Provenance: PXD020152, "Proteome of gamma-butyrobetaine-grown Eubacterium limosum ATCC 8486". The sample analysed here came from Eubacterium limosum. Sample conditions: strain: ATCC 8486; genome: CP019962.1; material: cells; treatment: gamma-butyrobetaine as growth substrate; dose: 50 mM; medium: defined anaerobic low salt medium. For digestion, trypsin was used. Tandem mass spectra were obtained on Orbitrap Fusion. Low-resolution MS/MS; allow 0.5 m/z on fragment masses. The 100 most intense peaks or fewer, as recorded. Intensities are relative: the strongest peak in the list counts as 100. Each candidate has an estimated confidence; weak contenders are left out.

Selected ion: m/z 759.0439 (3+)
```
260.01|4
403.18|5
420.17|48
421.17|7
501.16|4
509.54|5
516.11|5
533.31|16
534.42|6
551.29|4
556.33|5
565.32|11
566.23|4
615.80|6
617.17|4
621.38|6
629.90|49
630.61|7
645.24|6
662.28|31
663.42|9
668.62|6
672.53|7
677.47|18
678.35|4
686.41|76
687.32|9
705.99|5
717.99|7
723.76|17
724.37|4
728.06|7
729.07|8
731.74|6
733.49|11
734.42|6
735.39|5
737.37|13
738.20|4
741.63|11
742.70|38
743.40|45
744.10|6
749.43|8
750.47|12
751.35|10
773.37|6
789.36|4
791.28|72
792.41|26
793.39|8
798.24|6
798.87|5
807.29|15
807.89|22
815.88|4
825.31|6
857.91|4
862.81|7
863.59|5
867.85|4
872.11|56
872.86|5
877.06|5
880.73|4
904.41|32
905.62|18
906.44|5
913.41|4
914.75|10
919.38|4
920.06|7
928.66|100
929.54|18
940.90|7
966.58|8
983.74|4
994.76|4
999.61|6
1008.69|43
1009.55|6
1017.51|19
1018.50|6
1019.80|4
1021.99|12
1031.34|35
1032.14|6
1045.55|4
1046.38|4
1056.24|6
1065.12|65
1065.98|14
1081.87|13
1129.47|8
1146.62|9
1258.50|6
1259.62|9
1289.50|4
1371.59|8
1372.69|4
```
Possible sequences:
  ITEGDGRDGDIELLEELC(cam)LK (secure, 99%)
Modifications: carbamidomethylation on C18
Calculated monoisotopic mass: 2274.1049 Da
Matched intensity: 64%
Order not fixed by the main ion series: G4-D5, G6-D10
Matched peaks:
| m/z | ion |
|---|---|
| 928.66 | b17²⁺ |
| 686.41 | b13²⁺ |
| 791.28 | y6 |
| 1065.12 | b19²⁺ |
| 872.11 | b16²⁺ |
| 629.90 | b12²⁺ |
| 420.17 | y3 |
| 1008.69 | b18²⁺ |
| 742.70 | b14²⁺ |
| 1031.34 | y18²⁺ |
| 904.41 | y7 |
| 662.28 | y5 |
| 792.41 | y6 iso1 |
| 1017.51 | y8 |
| 677.47 | b13-H2O²⁺ |
| 533.31 | y4 |
| 807.29 | b15²⁺ |
| 1081.87 | y19²⁺ |
| 1021.99 | y18-H2O²⁺ |
| 565.32 | b11²⁺ |
| 1146.62 | y9 |
| 1259.62 | y10 |
| 663.42 | y5 iso1 |
| 1129.47 | b11 |
| 966.58 | y17²⁺ |
| 1371.59 | b13 |
| 421.17 | y3 iso1 |
| 1258.50 | b12 |
| 773.37 | y6-H2O |
| 534.42 | y4 iso1 |
| 645.24 | y5-NH3 |
| 1018.50 | y8 iso1 |
| 516.11 | b5 |
| 403.18 | y3-NH3 |
| 1372.69 | b13 iso1 |